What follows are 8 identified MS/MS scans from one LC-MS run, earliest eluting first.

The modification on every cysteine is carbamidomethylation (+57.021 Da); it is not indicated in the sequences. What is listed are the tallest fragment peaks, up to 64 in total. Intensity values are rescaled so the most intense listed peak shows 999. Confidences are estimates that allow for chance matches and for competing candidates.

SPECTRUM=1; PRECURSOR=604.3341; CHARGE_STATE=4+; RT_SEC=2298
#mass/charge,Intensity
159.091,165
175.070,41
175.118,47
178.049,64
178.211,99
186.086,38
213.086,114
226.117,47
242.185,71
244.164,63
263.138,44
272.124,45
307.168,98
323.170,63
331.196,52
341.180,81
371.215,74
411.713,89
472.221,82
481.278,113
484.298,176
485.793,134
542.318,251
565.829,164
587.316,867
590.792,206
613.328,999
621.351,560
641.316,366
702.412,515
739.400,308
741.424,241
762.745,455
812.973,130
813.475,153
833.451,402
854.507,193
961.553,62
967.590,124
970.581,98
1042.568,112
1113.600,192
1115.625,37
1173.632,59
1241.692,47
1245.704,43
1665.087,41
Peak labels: y1 +R = 175.118, y6 = 702.412, y7 +M = 833.451, y8 +K = 961.553, y8^2 = 481.278, y10 +PD = 1173.632, y10^2 = 587.316, y21^3 = 762.745, b9 = 970.581, b9^2 = 485.793, b12 +VGD = 1241.692, b12^2 = 621.351, int VGD = 272.124, int PDK = 341.180, int PDKM = 472.221
Proposed peptide: KAGYRPALIVGDPDKMSVEVLR [90%]

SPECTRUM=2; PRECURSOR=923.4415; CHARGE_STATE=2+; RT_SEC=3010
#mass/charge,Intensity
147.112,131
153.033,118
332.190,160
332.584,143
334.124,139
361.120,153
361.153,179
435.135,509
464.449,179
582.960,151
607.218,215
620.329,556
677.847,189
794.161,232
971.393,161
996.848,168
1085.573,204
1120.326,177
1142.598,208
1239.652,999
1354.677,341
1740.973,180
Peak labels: y1 +K = 147.112, y3 +GQ = 332.190, y10 = 1085.573, y11 +G = 1142.598, y12 +P = 1239.652, y12^2 = 620.329, y13 +D = 1354.677, y13^2 = 677.847, b4 = 361.153, b6 +MD = 607.218, int MGMD = 435.135
Proposed peptide: TAMGMDPGPELETLAGQK [90%]

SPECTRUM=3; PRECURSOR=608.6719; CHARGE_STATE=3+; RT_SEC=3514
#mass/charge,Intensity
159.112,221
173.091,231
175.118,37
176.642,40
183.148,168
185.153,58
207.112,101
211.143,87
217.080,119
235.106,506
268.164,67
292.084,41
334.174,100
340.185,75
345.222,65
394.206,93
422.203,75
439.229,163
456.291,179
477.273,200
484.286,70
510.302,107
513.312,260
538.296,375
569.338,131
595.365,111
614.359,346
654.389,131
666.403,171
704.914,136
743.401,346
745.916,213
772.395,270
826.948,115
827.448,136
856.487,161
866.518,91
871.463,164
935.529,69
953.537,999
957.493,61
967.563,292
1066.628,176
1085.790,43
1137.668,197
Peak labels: y1 +R = 175.118, y4 +PLA = 456.291, y5 +G = 513.312, y6 +T = 614.359, y7 +E = 743.401, y8 +L = 856.487, y9 +P = 953.537, y9^2 = 477.273, y15^2 = 745.916, b2 +YA = 235.106, b3 +V = 334.174, b8 = 772.395, b9 +V = 871.463, y9-H2O = 935.529, a2 = 207.112, int PL-CO = 183.148, int PL = 211.143, int AVP = 268.164, int PLE = 340.185, int PGLGN = 439.229, int PGLGNV = 538.296
Proposed peptide: YAVPGLGNVPLETGPLAR [99%]
Probably co-isolated: TAEDTGLAVTTVAHLLGR (3+), giving b2 = 173.091, y3 = 345.222, y5 = 595.365, y6 = 666.403, y8 = 866.518, y9 = 967.563, y10 = 1066.628, y11 = 1137.668

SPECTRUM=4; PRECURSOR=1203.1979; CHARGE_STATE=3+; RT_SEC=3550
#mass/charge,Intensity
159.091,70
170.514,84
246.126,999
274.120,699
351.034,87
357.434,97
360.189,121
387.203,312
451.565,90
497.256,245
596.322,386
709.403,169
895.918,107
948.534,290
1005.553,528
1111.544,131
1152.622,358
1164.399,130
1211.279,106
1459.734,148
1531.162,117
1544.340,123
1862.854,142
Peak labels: y4 = 497.256, y5 +V = 596.322, y6 +I = 709.403, y9 +PAA = 948.534, y10 +G = 1005.553, y11 +F = 1152.622, y14 +GSY = 1459.734, y27^2 = 1531.162, b2 +CI = 274.120, b3 +L = 387.203, a2 = 246.126, int PVY = 360.189, imm. W = 159.091
Proposed peptide: CILCACCTTSCPVYWSEGSYFGPAAIVNAHR [90%]

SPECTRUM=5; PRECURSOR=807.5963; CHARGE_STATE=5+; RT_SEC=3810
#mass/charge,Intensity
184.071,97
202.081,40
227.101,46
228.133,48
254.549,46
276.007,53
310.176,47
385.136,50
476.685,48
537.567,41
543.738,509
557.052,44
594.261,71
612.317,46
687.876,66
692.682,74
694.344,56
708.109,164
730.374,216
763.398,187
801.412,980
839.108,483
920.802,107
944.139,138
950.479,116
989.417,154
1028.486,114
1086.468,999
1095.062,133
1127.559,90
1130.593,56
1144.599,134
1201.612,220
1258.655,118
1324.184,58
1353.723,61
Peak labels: y2 +YK = 310.176, y8 = 989.417, y9 +P = 1086.468, y9^2 = 543.738, y10^2 +T = 594.261, b8 = 1028.486, b9 +V = 1127.559, b11 +LL = 1353.723, b18^3 = 692.682, b19^2 +L = 1095.062, b19^3 = 730.374, b20^2 +V = 1144.599, b20^3 = 763.398, b21^2 +N = 1201.612, b21^3 = 801.412, b22^3 +L = 839.108, b24^3 +MN = 920.802, b10-NH3^2 = 612.317, int NS-H2O = 184.071, int NS = 202.081, int NL = 228.133, int PDGD = 385.136
Proposed peptide: VVWGREWDVLLHADRDGALVNLMNSTPDGDYQTYK [90%]

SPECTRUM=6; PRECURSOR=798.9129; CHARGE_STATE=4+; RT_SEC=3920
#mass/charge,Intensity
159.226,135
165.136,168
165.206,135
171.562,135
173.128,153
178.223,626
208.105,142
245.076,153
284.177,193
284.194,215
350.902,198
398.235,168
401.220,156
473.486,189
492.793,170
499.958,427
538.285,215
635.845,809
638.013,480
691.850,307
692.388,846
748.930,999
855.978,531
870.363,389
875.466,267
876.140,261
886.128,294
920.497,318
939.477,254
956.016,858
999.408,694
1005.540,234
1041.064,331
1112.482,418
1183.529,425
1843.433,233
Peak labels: y7 = 870.363, y8 +E = 999.408, y9 +I = 1112.482, y10 +A = 1183.529, b11^2 = 635.845, b12^2 +L = 692.388, b13^2 +L = 748.930, b15^2 +VD = 855.978, b16^2 +E = 920.497, b17^2 +A = 956.016, b19^2 +VA = 1041.064, int ED = 245.076, int VAI = 284.194
Proposed peptide: RAYRIEDGIPVLLVDEAVAIEDDAEHQR [90%]

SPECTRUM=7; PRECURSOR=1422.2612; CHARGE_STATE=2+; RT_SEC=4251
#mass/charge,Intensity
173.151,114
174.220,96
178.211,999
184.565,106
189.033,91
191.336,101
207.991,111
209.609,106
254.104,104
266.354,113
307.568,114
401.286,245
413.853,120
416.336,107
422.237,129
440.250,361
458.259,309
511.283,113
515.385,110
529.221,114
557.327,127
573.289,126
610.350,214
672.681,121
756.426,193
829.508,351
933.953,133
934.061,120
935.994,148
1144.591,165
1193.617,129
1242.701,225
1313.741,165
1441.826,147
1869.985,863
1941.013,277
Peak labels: y3 +LLR = 401.286, y7 = 829.508, y11 = 1242.701, y12 +A = 1313.741, y13 +K = 1441.826, y17 = 1869.985, y18 +A = 1941.013, y22^2 = 1193.617, b5 = 458.259, b6 +V = 557.327, b8 +AQ = 756.426, b5-H2O = 440.250, b7-H2O = 610.350
Proposed peptide: TLTAAVAQFAPSEDKAANLDTIVDLLR [90%]

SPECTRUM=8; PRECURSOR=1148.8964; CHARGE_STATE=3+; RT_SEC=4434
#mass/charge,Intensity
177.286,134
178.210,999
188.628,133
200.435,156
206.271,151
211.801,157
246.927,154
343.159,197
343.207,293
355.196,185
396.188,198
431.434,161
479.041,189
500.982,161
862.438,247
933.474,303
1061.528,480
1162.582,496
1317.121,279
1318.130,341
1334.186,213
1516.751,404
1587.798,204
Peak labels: y3 +APR = 343.207, y8 = 862.438, y9 +A = 933.474, y11 +GA = 1061.528, y12 +T = 1162.582, y16 = 1516.751, y17 +A = 1587.798, y26^2 = 1317.121, b4 = 343.159, b5-H2O = 396.188, int PSAV = 355.196
Proposed peptide: AGVDAADVLGFDLM[+15.9949]THDLAPSAVTGAAGEFVSAPR [90%]

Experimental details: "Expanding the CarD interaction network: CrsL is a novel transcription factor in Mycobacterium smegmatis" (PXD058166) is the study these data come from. Sample organism: Mycolicibacterium smegmatis. The sample: material: cells; genotype: ApeB-FLAG; treatment: anhydrotetracycline induction; dose: 10 ng/mL anhydrotetracycline; time: stationary phase (24 h); medium: Middlebrook 7H9 with 0.2% glycerol and 0.05% Tween 80; extract: anti-FLAG immunoprecipitation eluate. The protease used was trypsin. Run on Orbitrap Fusion Lumos, fragmented with HCD.